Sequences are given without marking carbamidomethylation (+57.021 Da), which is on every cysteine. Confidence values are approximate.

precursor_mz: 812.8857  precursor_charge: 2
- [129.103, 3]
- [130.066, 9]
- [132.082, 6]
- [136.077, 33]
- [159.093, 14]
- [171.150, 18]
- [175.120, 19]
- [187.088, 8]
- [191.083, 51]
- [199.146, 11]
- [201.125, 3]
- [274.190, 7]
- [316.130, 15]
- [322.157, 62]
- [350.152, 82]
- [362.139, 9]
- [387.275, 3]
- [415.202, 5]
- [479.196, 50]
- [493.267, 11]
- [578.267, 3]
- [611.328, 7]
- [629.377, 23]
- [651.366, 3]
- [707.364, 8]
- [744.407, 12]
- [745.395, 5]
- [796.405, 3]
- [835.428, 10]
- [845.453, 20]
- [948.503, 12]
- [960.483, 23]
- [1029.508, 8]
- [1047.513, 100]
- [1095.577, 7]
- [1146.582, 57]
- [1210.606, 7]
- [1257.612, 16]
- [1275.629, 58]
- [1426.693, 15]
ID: YWEVSDTDQNLVR (almost certain)
Modified residues: none
Chemical formula: C71H105N19O25
Cleavages seen: 10 of 12
Protein: PiggyBac transposable element-derived protein 1 (PGBD1, Q96JS3)
Residues: 478-490
Matched peaks:
| m/z | ion |
|---|---|
| 175.12 | y1 +R |
| 274.19 | y2 +V |
| 387.28 | y3 +L |
| 629.38 | y5 +QN |
| 744.41 | y6 +D |
| 845.45 | y7 +T |
| 960.48 | y8 +D |
| 1047.51 | y9 +S |
| 1146.58 | y10 +V |
| 1275.63 | y11 +E |
| 350.15 | b2 +YW |
| 479.20 | b3 +E |
| 578.27 | b4 +V |
| 1029.51 | y9-H2O |
| 1257.61 | y11-H2O |
| 322.16 | a2 |
| 316.13 | int(WE) |
| 415.20 | int(WEV) |
| 136.08 | imm. Y |
| 159.09 | imm. W |

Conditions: Sample species: Homo sapiens. Fragmentation by HCD.